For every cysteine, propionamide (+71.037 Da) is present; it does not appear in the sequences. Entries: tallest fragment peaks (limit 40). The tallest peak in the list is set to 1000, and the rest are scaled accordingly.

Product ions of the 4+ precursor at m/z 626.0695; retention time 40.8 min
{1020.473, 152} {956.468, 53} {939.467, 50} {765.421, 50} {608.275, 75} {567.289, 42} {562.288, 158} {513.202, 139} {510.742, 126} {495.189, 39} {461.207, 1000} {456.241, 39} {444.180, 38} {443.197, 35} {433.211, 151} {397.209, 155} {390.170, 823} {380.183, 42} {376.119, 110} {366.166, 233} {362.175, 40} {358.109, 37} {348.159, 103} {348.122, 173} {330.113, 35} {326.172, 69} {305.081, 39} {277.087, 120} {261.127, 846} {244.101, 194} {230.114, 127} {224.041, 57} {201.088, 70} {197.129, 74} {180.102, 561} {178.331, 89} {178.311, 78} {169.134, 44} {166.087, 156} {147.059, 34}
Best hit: TQLAHTLCVTTQLPTNM[Oxidation]KGGN[Deamidated]GK (0.60)
Peak annotations:
b2: 230.114
b3-NH3: 326.172
b4-NH3: 397.209
y5: 433.211
y10^2+: 510.742
y11^2+: 567.289
b7: 765.421
b8: 939.467
y10: 1020.473

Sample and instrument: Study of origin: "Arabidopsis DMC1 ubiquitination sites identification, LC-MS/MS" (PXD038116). In vitro ubiquitinated recombinant DMC1 reduced with DTT, alkylated with acrylamide, FASP trypsin digestion; nanoLC (EASY-nLC 1200, C18) on Orbitrap Fusion Lumos, data-dependent HCD MS/MS. The sample: organism: Arabidopsis thaliana; material: recombinant DMC1 protein purified from Escherichia coli; treatment: in vitro ubiquitination assay. Proteins were cut into peptides with trypsin. Spectra were acquired on Orbitrap Fusion Lumos.